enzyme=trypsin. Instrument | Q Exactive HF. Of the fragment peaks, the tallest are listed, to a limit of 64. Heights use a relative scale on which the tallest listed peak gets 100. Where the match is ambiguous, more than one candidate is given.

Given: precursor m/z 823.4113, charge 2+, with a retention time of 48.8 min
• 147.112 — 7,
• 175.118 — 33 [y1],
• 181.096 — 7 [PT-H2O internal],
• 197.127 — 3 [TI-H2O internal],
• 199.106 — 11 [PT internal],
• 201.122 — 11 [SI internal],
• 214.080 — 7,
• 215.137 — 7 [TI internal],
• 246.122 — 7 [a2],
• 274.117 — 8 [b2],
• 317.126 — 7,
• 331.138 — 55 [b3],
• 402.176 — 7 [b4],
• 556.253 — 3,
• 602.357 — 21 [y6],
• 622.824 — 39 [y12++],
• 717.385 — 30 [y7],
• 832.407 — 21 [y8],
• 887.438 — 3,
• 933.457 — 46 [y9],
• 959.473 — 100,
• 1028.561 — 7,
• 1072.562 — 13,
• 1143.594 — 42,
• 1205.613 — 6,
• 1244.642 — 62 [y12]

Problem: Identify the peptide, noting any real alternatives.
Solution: SWGAPTITN[+0.9840]DGVSIAR
ID confidence: 0.99

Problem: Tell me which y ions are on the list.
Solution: y1, y6, y7, y8, y9 and y12.

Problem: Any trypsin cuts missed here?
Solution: None were missed.